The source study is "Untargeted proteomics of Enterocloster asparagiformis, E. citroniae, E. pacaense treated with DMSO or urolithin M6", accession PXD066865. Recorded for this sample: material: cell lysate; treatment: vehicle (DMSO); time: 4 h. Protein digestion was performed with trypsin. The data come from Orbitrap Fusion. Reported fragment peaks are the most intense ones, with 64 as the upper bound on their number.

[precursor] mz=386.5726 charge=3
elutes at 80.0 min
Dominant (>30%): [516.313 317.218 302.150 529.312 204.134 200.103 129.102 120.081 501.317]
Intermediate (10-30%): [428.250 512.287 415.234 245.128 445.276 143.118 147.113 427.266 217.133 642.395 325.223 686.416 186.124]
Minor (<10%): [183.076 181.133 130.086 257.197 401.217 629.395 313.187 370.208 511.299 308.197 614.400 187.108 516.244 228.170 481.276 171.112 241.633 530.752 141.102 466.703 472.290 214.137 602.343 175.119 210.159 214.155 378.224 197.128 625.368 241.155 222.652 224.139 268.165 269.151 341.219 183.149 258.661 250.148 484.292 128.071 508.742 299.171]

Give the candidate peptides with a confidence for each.
KVPFGIAQIGK
Confidence: very strong, 99%
Alternative assignments: none

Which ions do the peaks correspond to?
147.113 y1, 204.134 y2, 317.218 y3, 445.276 y4, 516.313 y5, 258.661 y5++, 629.395 y6, 686.416 y7, 228.170 b2, 325.223 b3, 472.290 b4, 529.312 b5, 642.395 b6, 129.102 y1-H2O, 130.086 y1-NH3, 186.124 y2-H2O, 187.108 y2-NH3, 427.266 y4-H2O, 428.250 y4-NH3, 250.148 y5-NH3++, 210.159 b2-H2O, 308.197 b3-NH3, 511.299 b5-H2O, 512.287 b5-NH3, 625.368 b6-NH3, 313.187 b6-NH3++, 501.317 a5, 614.400 a6, 143.118 internal-GI-CO, 171.112 internal-GI, 197.128 internal-VP, 200.103 internal-AQ, 217.133 internal-PF-CO, 245.128 internal-PF, 299.171 internal-QIG, 302.150 internal-PFG, 370.208 internal-GIAQ, 401.217 internal-VPFG, 415.234 internal-PFGI, 120.081 imm(F)

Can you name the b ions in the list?
b2, b3, b4, b5 and b6.